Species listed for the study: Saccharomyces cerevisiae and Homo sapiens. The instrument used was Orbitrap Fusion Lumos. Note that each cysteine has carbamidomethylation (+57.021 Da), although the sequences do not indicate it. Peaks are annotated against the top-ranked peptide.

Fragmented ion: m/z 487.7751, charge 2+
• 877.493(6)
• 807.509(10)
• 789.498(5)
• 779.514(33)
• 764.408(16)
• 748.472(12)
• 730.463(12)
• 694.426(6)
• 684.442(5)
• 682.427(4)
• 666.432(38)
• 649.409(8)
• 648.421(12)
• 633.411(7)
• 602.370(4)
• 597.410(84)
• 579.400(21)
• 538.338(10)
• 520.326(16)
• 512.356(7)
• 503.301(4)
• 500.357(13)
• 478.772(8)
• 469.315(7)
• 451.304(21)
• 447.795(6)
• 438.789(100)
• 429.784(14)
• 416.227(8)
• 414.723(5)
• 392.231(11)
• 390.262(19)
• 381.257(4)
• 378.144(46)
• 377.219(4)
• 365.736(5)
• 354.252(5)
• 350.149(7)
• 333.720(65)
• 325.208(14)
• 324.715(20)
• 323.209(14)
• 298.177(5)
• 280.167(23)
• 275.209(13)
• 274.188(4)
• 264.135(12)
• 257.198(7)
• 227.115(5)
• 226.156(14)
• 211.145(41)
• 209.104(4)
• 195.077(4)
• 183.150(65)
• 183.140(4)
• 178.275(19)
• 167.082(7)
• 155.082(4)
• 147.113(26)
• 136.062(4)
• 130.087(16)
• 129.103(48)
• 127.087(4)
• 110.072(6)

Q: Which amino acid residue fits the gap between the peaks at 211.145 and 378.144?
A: Observed difference: 166.999. Matching residue: serine (S) with phosphorylation. Residue mass: 166.998.

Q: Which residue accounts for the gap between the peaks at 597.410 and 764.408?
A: With a residue mass of 166.998, serine (S) with phosphorylation matches the gap of 166.998.

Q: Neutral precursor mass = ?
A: A neutral mass of 973.536 Da follows from (m/z − 1.00728) × 2.

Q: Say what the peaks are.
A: {"y1-H2O": 129.103, "y1-NH3": 130.087, "y1": 147.113, "a2": 183.150, "b2": 211.145, "int(PK)": 226.156, "y2-H2O": 257.198, "y2": 275.209, "b3-H3PO4": 280.167, "int(PPK)": 323.209, "y6-H3PO4^2": 333.720, "a3": 350.149, "int(PKK)": 354.252, "b7-H3PO4^2": 365.736, "b4-H3PO4": 377.219, "b3": 378.144, "y7-H3PO4^2": 390.262, "b7^2": 414.723, "prec-H3PO4^2": 438.789, "int(PPKK)": 451.304, "prec-H2O^2": 478.772, "y4": 500.357, "y5": 597.410, "b6-H3PO4": 602.370, "y6-H3PO4": 666.432, "b7-H3PO4": 730.463, "y6": 764.408, "y7-H3PO4": 779.514, "y7": 877.493}

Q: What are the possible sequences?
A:
#1 PLS[Phospho]PPKKK (confident, 99%)

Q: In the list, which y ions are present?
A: y1, y2, y4, y5, y6 and y7.

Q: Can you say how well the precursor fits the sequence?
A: Since the calculated m/z is 487.7754, the error works out to -0.5 ppm.